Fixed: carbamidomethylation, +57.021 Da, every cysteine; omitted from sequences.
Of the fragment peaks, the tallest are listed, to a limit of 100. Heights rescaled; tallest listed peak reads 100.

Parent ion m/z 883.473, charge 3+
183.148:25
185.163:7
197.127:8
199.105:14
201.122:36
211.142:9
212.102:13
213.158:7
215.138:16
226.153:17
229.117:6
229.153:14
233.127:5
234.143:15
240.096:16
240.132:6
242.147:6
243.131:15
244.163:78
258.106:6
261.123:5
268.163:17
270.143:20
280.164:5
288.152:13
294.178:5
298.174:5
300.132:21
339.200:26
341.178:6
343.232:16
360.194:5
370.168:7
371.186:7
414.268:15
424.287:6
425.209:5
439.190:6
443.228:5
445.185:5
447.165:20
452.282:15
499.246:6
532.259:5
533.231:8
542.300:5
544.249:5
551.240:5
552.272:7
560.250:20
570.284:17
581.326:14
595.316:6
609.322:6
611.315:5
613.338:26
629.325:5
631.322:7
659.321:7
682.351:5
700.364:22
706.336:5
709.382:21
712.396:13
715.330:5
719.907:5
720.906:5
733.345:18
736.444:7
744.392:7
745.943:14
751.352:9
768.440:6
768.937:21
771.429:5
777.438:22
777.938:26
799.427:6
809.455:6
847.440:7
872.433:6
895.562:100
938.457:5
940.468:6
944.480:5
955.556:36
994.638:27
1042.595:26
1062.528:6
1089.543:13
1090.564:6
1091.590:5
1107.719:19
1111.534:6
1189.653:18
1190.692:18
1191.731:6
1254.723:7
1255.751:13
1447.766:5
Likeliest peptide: SLSATGAYPIGALEQFSPTIMVAVPK [fairly high, 90%]
Chemical formula: C121H194N28O36S | Cleavages seen: 10 of 25 | From protein: Long-chain acyl-CoA synthetase 1 (U5TUL9)
Peak assignments: 244.163 is y2 | 343.232 is y3 | 414.268 is y4 | 955.556 is y9 | 1042.595 is y10 | 1189.653 is y11 | 201.122 is b2 | 288.152 is b3 | 751.352 is b8 | 1089.543 is b12 | 226.153 is y2-H2O | 270.143 is b3-H2O | 341.178 is b4-H2O | 499.246 is b6-H2O | 570.284 is b7-H2O | 733.345 is b8-H2O | 242.147 is internal IGA | 268.163 is internal PIG | 339.200 is internal PIGA | 371.186 is internal LEQ | 443.228 is internal PTIM | 452.282 is internal PIGAL | 581.326 is internal PIGALE

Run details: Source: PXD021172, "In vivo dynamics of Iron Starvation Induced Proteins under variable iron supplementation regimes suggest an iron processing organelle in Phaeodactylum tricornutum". The sample derives from Phaeodactylum tricornutum. Conditions of this sample: material: cells. Proteins were cut into peptides with trypsin. Analysis was carried out on Q Exactive Plus.